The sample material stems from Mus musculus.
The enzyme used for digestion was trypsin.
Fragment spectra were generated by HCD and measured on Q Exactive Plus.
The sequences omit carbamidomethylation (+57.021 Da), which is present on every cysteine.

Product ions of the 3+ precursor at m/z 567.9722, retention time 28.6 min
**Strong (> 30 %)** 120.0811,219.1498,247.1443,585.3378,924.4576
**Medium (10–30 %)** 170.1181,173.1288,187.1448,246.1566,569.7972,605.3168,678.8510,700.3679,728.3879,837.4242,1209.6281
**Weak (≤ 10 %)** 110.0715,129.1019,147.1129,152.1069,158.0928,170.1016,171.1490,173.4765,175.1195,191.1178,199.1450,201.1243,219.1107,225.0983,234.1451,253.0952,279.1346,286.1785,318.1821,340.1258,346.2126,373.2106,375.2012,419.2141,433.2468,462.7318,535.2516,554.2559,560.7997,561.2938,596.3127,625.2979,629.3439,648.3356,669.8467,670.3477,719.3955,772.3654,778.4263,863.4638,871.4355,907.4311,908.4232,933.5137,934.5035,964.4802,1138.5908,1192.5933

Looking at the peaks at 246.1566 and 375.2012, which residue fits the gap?
A residue mass of 129.0426, that of glutamate (E), matches the observed gap of 129.0446.

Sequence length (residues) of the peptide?
A total of 14 residues.

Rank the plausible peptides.
- FVVFAK[hydroxyisobutyryl]SHDPIEAR, probable

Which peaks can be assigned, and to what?
110.0715: imm. H
120.0811: imm. F
158.0928: y1-NH3
171.1490: int. VV-CO
175.1195: y1
199.1450: int. VV
219.1498: a2
225.0983: int. SH
246.1566: y2
247.1443: b2
253.0952: int. HD
286.1785: int. AK[hydroxyisobutyryl]
318.1821: int. VFA
340.1258: int. SHD
346.2126: b3
373.2106: int. AK[hydroxyisobutyryl]S
375.2012: y3
419.2141: y7^2+
433.2468: b7^2+
462.7318: y8^2+
554.2559: int. K[hydroxyisobutyryl]SHD
569.7972: y9^2+
585.3378: y5
596.3127: y10-H2O^2+
605.3168: y10^2+
669.8467: y11-H2O^2+
670.3477: y11-H2O^2+ isotope
678.8510: y11^2+
700.3679: y6
728.3879: y12^2+
837.4242: y7
907.4311: y8-NH3
924.4576: y8
1138.5908: y9
1192.5933: y10-NH3
1209.6281: y10

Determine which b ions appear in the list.
b2, b3 and b7.

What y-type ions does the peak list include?
y1, y2, y3, y5, y6, y7, y8, y9, y10, y11 and y12.